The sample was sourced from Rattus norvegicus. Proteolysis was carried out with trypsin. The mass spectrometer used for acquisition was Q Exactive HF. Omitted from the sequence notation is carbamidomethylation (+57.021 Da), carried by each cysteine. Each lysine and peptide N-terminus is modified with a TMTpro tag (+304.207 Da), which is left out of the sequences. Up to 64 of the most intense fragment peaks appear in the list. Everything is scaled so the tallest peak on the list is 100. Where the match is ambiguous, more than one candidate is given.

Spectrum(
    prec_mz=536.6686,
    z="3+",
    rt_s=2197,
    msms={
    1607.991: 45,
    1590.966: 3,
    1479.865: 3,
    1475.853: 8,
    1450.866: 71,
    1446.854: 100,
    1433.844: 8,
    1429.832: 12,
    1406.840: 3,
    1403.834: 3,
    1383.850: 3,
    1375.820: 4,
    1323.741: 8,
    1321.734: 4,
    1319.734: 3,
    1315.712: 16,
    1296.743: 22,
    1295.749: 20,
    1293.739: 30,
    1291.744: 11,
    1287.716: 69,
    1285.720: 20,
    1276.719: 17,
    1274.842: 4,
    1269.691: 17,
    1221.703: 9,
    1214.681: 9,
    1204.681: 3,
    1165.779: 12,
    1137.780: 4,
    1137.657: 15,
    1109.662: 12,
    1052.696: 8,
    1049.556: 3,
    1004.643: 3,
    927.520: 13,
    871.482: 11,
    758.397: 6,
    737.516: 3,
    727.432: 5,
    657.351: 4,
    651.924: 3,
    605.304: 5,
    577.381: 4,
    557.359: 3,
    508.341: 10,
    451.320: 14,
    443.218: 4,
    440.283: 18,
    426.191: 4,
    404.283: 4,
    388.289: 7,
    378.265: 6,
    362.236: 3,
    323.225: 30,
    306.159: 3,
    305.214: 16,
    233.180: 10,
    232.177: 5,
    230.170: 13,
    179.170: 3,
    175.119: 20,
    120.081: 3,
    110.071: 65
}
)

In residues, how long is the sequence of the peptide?
8 residues.

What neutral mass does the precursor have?
The neutral mass is 1606.984 Da, from (m/z − 1.00728) × 3.

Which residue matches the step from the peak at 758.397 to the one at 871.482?
Subtraction gives 113.085, which matches the residue mass of leucine or isoleucine (L/I) (113.084).

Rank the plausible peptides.
KLTTLHMR (high)

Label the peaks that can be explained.
| m/z | ion |
|---|---|
| 110.071 | imm(H) |
| 175.119 | y(1) |
| 305.214 | intact tag |
| 306.159 | y(2) |
| 426.191 | y(3)-NH3 |
| 443.218 | y(3) |
| 651.924 | b(6)²⁺ |
| 657.351 | y(5) |
| 737.516 | b(1) |
| 758.397 | y(6) |
| 871.482 | y(7) |
| 1052.696 | b(4) |
| 1137.780 | a(5) |
| 1165.779 | b(5) |
| 1607.991 | parent |

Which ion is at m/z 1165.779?
The m/z 1165.779 peak is b(5), meaning the first 5 residues (KLTTL), charge 1+.